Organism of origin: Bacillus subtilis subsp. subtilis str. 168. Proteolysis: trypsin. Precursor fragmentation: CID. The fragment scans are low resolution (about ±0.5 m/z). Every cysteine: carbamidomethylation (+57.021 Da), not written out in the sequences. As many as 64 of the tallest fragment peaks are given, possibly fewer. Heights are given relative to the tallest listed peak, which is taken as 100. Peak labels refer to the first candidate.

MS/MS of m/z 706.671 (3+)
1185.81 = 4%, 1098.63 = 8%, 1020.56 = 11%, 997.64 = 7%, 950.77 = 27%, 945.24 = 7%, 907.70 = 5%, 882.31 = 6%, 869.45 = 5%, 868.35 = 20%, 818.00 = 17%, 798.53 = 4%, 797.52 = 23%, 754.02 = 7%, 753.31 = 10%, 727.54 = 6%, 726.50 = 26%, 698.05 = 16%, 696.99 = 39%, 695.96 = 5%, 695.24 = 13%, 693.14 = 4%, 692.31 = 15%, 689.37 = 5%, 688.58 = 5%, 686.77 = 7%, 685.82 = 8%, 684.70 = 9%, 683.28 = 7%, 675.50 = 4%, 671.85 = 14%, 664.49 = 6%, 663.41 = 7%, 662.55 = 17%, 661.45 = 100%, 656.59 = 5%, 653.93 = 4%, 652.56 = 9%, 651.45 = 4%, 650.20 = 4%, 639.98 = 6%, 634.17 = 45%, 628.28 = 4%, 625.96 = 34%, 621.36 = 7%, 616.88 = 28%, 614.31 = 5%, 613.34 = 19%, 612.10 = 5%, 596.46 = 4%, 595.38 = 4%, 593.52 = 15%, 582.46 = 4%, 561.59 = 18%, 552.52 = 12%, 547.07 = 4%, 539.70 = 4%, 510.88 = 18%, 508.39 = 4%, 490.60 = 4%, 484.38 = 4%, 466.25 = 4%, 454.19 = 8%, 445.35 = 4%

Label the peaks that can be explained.
y4+ 484.38; y5+ 613.34; y6+ 726.50; y7+ 797.52; y9+ 997.64; y10+ 1098.63; y17++ 945.24; b5+ 692.31; b7++ 454.19; b8+ 1020.56; b8++ 510.88; b9++ 561.59; b10++ 625.96; b11++ 661.45; b12++ 696.99; b13++ 753.31; b14++ 818.00; b16++ 950.77; b16+++ 634.17; b17+++ 671.85; y5-H2O+ 595.38; b9-H2O++ 552.52; b10-H2O++ 616.88; b11-H2O++ 652.56; y5+ isotope 614.31; b5+ isotope 693.14; y6+ isotope 727.54; y7+ isotope 798.53

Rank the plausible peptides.
(+43.01)-WHTSHSQITEAAIEQHLS
Confidence: probable, 85%

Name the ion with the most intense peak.
The peak at m/z 661.45 is b11++: the first 11 residues (WHTSHSQITEA), charge 2+.

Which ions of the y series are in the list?
y4, y5, y6, y7, y9, y10 and y17.

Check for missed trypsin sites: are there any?
Count: 0.